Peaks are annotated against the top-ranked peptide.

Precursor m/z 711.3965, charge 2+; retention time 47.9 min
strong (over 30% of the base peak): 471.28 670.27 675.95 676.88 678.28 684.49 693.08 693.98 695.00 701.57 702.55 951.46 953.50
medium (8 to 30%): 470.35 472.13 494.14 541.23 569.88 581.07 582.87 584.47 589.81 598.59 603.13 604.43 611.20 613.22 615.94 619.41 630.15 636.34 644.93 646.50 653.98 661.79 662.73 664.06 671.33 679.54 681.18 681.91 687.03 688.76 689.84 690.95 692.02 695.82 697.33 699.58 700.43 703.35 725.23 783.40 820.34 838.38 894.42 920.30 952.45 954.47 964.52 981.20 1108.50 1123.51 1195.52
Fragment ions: 470.35 y4 | 541.23 y5 | 670.27 y6 | 783.40 y7 | 953.50 y9 | 569.88 y11++ | 619.41 y12++ | 675.95 y13++ | 702.55 p-H2O++ | 671.33 y6 isotope | 954.47 y9 isotope
Candidate sequences: {"ALVNAGLIEAASHR": "99%"}
Modified residues: none
Chemical formula: C61H104N20O19
Calculated monoisotopic mass: 1420.7787 Da
Intensity explained: 23%
Bond coverage: 8 of 13
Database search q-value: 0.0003

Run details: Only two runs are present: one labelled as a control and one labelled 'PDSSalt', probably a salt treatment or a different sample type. The enzyme used for digestion was trypsin. Frag. method: CID. Fragment tolerance: 0.5 m/z.